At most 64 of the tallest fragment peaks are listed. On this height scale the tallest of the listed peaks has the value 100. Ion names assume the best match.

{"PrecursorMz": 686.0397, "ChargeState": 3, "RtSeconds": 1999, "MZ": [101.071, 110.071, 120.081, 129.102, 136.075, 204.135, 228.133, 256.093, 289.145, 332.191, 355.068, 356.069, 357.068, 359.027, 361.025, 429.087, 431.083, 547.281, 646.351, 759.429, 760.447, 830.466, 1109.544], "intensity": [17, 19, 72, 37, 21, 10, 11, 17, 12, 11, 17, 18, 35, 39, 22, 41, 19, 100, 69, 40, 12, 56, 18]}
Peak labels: 204.135 y2 +GK | 332.191 y4 +GA | 547.281 y7 +GAS | 646.351 y8 +V | 759.429 y9 +I | 830.466 y10 +A | 228.133 b2 +QV | 129.102 y1-H2O | 1109.544 b11-H2O | 101.071 a1
Interpretation: QVNLSIQAGESVAIVGASGAGK [highly likely]
Mods: none; Error: +0.6 ppm; Share of listed intensity explained: 52%; Bond coverage: 7 of 21; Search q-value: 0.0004; Species: Vibrio cholerae; Stretches of unproven order: Q1-V2, N3-V12, G16-S18, G19-A20, G21-K22

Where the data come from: The sample under study is from Vibrio cholerae O1 biovar El Tor str. N16961. Experimental condition: material: cell lysate immunoprecipitate; genotype: wild type with SPA-tagged vcdP over-expression plasmid; treatment: anti-FLAG pull-down; medium: LB; time: mid-log phase. Digestion enzyme: trypsin. Spectra were acquired by HCD fragmentation; the instrument was Q Exactive Plus.